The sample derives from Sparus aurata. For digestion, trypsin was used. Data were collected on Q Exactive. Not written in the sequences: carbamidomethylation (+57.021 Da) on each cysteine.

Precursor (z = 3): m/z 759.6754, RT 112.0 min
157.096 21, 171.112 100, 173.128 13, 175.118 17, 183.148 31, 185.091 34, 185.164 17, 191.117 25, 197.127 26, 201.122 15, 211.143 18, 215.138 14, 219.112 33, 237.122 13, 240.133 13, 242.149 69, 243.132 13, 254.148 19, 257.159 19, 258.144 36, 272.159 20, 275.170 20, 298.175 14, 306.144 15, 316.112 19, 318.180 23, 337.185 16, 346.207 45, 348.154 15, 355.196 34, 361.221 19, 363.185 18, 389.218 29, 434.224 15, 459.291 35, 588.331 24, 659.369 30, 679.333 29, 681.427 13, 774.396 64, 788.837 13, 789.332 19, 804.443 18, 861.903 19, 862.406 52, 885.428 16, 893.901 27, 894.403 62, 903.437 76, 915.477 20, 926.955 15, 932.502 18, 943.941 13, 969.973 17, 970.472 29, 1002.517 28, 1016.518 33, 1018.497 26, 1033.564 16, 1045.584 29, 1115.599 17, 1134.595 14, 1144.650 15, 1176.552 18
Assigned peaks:
m/z 275.170: y2 +QK
m/z 346.207: y3 +A
m/z 459.291: y4 +L
m/z 588.331: y5 +E
m/z 659.369: y6 +A
m/z 774.396: y7 +D
m/z 903.437: y8 +E
m/z 1016.518: y9 +L
m/z 1176.552: y10 +C
m/z 171.112: b2 +GI
m/z 272.159: b3 +T
m/z 257.159: y2-18
m/z 258.144: y2-17
m/z 885.428: y8-18
m/z 788.837: y14-18^2
m/z 789.332: y14-17^2
m/z 254.148: b3-18
m/z 355.196: b4-18
m/z 316.112: internal EDA
Candidates:
- GITTYFSGNCCLEDAELAQK (near certain)
Modifications: only the fixed ones; Cleavages seen: 11 of 19; Protein: Dipeptidyl peptidase 3 (DPP3, A0A671VIP8); Position in protein: 167-186; Protein's organism: Sparus aurata; Stretches of unproven order: G1-I2, T4-C10, Q19-K20
Another precursor seems to contribute: AVAFVPISGWHGDNM[+15.9949]LEASEK (3+, m/z 758.70): b3 242.149, y3 363.185, b4 389.218, y4 434.224